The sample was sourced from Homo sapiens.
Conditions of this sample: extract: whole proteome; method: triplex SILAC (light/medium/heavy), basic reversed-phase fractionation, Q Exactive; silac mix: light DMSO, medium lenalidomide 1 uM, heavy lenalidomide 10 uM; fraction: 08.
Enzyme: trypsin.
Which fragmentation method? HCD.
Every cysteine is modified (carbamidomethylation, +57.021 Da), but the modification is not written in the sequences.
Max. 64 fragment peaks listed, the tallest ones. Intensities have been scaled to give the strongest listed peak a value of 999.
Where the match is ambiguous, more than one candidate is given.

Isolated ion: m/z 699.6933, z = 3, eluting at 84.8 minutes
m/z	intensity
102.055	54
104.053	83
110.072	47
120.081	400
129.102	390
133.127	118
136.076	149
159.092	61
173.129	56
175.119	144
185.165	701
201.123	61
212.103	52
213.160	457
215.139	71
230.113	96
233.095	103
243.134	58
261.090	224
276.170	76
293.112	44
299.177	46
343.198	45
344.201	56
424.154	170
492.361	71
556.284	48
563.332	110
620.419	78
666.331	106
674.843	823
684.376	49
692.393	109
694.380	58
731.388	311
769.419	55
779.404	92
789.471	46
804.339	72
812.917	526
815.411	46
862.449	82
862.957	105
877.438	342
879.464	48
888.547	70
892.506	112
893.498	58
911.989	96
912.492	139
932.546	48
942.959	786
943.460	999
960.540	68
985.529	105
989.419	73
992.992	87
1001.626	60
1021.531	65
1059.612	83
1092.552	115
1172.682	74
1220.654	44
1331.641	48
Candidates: {"LVMEYLPSGCLRDFLQR": "very likely, 90%"}
Modified residues: only the fixed ones | Molecular formula: C93H149N25O26S2 | Calculated monoisotopic mass: 2096.0547 Da | Precursor error: +1.6 ppm | Intensity explained: 65% | Cleavages seen: 7 of 16 | Protein: Tyrosine-protein kinase JAK3 (JAK3, P52333) | Organism: Homo sapiens | Stretches of unproven order: L1-V2, P7-D13, F14-Q16
Peak identities: y15^2+ isotope (943.46); y11^2+ (674.84); y15^2+ (942.96); a2 (185.17); y13^2+ (812.92); b2 (213.16); Imm-F (120.08); y14^2+ (877.44); y12^2+ (731.39); ME internal (261.09); MEY internal (424.15); Imm-Y (136.08); y1 (175.12); y4 (563.33); y11-NH3^2+ (666.33); ME-CO internal (233.10); Imm-M (104.05); b3 (344.20); Imm-E (102.06); EY internal (293.11)